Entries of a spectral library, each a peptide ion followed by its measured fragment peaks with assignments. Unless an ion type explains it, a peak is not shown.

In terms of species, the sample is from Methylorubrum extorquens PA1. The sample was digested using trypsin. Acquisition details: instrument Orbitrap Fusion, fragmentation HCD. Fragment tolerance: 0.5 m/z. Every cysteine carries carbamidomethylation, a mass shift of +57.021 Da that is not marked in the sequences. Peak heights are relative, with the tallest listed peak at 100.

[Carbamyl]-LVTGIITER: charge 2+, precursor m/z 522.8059
129.21:66 a1
157.06:100 b1
175.10:21 y1
256.08:43 b2
287.16:5 y2-NH3
339.20:8 b3-H2O
357.21:5 b3
396.21:26 b4-H2O
405.09:26 y3
414.25:10 b4
513.89:7 precursor-H2O^2
518.40:49 y4
519.31:8 y4 M+1
631.44:21 y5
632.36:6 y5 M+1
688.44:81 y6
689.47:18 y6 M+1
789.52:98 y7
790.69:17 y7 M+1
888.60:25 y8
Certainty: 90%

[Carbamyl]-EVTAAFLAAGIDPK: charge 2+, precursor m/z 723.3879
120.23:32 imm F
145.09:12 a1
173.08:37 b1
226.13:22 y2-H2O
244.14:100 y2 or a2
272.23:32 b2
355.17:59 b3-H2O
359.07:23 y3
373.34:26 b3
426.10:42 b4-H2O
444.16:40 b4
445.13:9 b4 M+1
472.27:16 y4
497.20:9 b5-H2O
515.23:74 b5
516.26:11 b5 M+1
528.16:8 y11-H2O^2
529.35:31 y5
582.46:9 y6-H2O
600.34:20 y6
662.31:32 b6
671.47:46 y7
714.38:9 precursor-H2O^2
775.51:8 b7
784.59:27 y8
846.41:12 b8
931.66:18 y9
932.64:13 y9 M+1
1002.69:22 y10
1073.80:14 y11
1074.63:9 y11 M+1
Certainty: 90%